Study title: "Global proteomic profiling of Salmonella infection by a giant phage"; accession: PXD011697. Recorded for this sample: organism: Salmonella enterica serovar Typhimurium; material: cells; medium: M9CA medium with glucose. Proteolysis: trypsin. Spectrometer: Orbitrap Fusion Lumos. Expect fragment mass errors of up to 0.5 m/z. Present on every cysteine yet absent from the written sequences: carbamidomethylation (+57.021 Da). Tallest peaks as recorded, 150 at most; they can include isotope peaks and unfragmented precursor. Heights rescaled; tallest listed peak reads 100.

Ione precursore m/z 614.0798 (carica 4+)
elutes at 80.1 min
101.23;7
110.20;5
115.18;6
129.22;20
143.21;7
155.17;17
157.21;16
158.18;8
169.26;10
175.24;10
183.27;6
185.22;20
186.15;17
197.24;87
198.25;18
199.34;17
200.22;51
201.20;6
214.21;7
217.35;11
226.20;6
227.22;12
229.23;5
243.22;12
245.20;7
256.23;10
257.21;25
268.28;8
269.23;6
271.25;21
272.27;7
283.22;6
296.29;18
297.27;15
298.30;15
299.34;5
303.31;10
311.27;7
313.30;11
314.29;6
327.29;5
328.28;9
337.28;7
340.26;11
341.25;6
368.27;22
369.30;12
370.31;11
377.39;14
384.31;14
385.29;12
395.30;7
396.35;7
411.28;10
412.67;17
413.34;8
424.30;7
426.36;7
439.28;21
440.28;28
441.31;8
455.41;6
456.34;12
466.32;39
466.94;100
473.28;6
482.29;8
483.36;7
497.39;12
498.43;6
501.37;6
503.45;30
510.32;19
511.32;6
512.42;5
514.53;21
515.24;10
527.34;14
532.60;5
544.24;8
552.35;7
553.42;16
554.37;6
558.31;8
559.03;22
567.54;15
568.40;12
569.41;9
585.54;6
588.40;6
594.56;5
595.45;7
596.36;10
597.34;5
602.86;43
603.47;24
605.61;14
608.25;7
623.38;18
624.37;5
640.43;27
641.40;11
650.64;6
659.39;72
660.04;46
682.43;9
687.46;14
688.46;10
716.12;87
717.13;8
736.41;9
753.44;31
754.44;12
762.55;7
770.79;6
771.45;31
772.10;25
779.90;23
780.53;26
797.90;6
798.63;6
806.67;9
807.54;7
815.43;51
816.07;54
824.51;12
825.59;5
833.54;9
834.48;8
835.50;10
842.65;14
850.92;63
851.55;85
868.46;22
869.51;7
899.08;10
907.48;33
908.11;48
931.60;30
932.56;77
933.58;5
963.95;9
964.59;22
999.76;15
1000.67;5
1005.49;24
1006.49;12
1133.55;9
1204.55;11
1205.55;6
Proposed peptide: AGAANAALLAAQILAQHDAELHQR
Probability correct: 0.99
PTMs: none | Precursor error: -1.4 ppm | Explained intensity: 33% | Cleavages seen: 18 of 23 | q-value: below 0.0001
Marked peaks:
* 110.20 = immonium H
* 175.24 = y1
* 200.22 = b3
* 243.22 = a4
* 271.25 = b4
* 303.31 = y2
* 377.39 = y6++ or b9++
* 440.28 = y3
* 441.31 = y3 iso1
* 456.34 = b6
* 503.45 = b12-H2O++ or y8++
* 527.34 = b7
* 553.42 = y4
* 554.37 = y4 iso1
* 602.86 = y10++
* 623.38 = b8-NH3
* 624.37 = b8-NH3 iso1
* 640.43 = b8
* 641.40 = b8 iso1
* 659.39 = y11++
* 682.43 = y5
* 716.12 = y12++
* 736.41 = b9-NH3 or y6-NH3
* 753.44 = y6 or b9
* 779.90 = y13++
* 815.43 = y14++
* 824.51 = b10
* 825.59 = b10 iso1
* 850.92 = y15++ or b18++
* 868.46 = y7
* 869.51 = y7 iso1
* 907.48 = y16++
* 999.76 = y18++
* 1005.49 = y8
* 1006.49 = y8 iso1
* 1133.55 = y9
* 1204.55 = y10
* 1205.55 = y10 iso1